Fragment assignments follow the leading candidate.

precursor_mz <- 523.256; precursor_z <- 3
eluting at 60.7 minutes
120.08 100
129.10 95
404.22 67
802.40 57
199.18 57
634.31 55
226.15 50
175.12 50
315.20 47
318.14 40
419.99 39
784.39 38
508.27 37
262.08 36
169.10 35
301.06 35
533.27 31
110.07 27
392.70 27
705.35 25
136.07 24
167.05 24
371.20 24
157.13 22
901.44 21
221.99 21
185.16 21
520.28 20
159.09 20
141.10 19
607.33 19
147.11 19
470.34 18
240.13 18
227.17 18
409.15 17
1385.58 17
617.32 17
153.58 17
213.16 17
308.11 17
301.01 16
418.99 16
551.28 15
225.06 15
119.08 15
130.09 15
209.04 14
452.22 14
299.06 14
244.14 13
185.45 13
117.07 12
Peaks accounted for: 120.08: imm F, 175.12: y1, 199.18: a2, 227.17: b2, 392.70: y8-H2O++, 404.22: y4, 409.15: internal-TC[Carbamidomethyl]F, 533.27: y5, 617.32: b5-H2O, 634.31: y6, 705.35: y7, 784.39: y8-H2O, 802.40: y8
Likeliest peptide: ILTC[Carbamidomethyl]FMPATEGTAR
Conf.: near certain
Modifications: carbamidomethylation on C4
Intensity explained: 37%
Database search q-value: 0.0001
Source protein: ABC-type transport system, ATPase component (NITMOv2_1175, A0A0K2G9F7)
Position in protein: 46-59
Species: Nitrospira moscoviensis
Precursor neutral mass: 1566.746 Da

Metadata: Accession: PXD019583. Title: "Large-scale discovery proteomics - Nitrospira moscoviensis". Sample species: Nitrospira moscoviensis. Experimental condition: run type: fraction series; strain: M-1; genome: NZ_CP011801.1; material: cells; medium: NOB mineral salts medium with nitrite; setting: membrane bioreactor, steady state; extract: soluble protein fraction, high pH reversed-phase fractionated; fraction: high pH fraction 7. The digestion used trypsin. Spectra were acquired on Q Exactive.